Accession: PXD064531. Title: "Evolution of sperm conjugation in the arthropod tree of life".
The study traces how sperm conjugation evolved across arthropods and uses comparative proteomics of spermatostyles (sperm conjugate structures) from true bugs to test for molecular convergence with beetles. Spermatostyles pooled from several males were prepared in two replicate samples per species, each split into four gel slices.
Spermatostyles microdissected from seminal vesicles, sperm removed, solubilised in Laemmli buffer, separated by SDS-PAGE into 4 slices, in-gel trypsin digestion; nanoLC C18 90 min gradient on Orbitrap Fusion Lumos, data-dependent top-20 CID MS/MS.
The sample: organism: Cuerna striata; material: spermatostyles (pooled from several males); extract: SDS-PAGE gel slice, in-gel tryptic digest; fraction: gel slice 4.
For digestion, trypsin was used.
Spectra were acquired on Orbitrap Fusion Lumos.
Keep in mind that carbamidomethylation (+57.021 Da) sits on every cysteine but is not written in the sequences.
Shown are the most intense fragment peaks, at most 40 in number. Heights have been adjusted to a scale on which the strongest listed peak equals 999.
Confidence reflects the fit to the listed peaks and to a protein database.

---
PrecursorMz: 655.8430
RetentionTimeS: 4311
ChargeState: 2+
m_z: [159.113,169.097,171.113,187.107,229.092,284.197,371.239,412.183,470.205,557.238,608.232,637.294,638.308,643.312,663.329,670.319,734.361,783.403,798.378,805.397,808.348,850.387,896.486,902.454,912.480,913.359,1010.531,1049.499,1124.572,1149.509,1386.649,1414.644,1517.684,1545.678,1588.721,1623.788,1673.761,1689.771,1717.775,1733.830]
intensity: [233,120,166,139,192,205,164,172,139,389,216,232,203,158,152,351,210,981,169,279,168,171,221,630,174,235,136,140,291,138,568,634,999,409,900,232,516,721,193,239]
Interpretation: SVNNILLSCYK
Confidence: very strong
Molecular formula: C57H95N15O18S
Cleavages seen: 7 of 10
Protein: Uncharacterized protein (g.16397, A0A1B6FN05)
Residues: 214-224
Residues whose order the peaks leave open: S1-V2, C9-K11
Labelled peaks:
a2	159.113
b2-H2O	169.097
b2	187.107
y3	470.205
y4	557.238
y5	670.319
y6	783.403
y7	896.486
y8	1010.531
y9	1124.572